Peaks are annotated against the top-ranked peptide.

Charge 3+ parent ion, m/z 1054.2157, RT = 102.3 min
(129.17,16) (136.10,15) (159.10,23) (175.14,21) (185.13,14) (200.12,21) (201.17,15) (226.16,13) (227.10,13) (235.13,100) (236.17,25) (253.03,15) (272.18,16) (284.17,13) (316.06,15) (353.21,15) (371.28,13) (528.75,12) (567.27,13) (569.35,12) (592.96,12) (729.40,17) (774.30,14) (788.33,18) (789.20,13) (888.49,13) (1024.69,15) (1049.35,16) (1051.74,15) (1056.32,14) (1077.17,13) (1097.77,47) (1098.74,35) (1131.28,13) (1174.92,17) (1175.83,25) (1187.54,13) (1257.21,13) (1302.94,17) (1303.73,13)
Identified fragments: 235.13: b2; 1097.77: y11; 1098.74: y11 13C; 159.10: W immonium; 175.14: y1; 272.18: y2; 569.35: y17^3
Call: HPTTGGVFASWGSLGHVTAAEPGALIGFLGPR
Posterior probability: 60%
Precursor neutral mass: 3159.625 Da

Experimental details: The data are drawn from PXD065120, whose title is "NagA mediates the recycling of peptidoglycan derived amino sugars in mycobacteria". The material is from Mycolicibacterium smegmatis. Recorded for this sample: material: whole cells; medium: Middlebrook 7H9; time: mid-exponential phase (OD600 0.8); genotype: nagA deletion mutant. Proteolytic enzyme: trypsin. MS used: Orbitrap Fusion. Fragment m/z values are accurate only to about 0.5.